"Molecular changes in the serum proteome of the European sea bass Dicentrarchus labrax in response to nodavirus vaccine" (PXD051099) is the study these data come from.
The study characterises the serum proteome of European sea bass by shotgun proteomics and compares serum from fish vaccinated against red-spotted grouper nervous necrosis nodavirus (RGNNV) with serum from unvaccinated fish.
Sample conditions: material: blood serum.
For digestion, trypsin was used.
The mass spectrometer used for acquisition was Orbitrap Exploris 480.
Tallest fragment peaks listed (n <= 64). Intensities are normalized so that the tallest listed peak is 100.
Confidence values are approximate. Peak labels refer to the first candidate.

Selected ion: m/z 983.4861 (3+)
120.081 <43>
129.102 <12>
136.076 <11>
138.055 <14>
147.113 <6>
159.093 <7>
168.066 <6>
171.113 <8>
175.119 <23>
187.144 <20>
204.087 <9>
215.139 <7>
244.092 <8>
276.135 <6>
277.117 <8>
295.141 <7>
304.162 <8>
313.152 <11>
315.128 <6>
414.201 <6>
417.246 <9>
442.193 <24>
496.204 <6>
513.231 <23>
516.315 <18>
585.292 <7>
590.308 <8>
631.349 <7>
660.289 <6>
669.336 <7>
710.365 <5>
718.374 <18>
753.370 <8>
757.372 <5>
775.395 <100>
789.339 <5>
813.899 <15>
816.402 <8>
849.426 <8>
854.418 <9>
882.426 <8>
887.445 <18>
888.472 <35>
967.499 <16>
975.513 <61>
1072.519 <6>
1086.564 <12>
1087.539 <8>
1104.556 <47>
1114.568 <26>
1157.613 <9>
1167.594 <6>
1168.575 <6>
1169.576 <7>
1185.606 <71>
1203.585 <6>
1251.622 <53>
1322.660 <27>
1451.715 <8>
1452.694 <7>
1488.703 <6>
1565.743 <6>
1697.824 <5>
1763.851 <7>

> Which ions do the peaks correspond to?
175.119  y1 +R
304.162  y2 +E
417.246  y3 +L
516.315  y4 +V
718.374  y6 +SD
775.395  y7 +G
888.472  y8 +L
975.513  y9 +S
1104.556  y10 +E
1251.622  y11 +F
1322.660  y12 +A
1451.715  y13 +E
1565.743  y14 +N
1763.851  y16 +PT
882.426  y16^2
171.113  b2 +LG
590.308  b6
753.370  b7 +Y
854.418  b8 +T
967.499  b9 +L
1114.568  b10 +F
1185.606  b11 +A
813.899  b15^2
1697.824  b16 +A
849.426  b16^2
1087.539  b20^2
1167.594  b11-H2O
1168.575  b11-NH3
1157.613  a11
187.144  internal TL-CO
215.139  internal TL
244.092  internal NE
277.117  internal FE
295.141  internal PTN-H2O
313.152  internal PTN
315.128  internal NEA
442.193  internal PTNE
513.231  internal PTNEA
669.336  internal PGHYTL
120.081  Imm-F
136.076  Imm-Y
1169.576  b11-NH3 13C

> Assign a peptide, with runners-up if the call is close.
1. LGQPGHYTLFAPTNEAFESLGSDVLER (prob. 99%)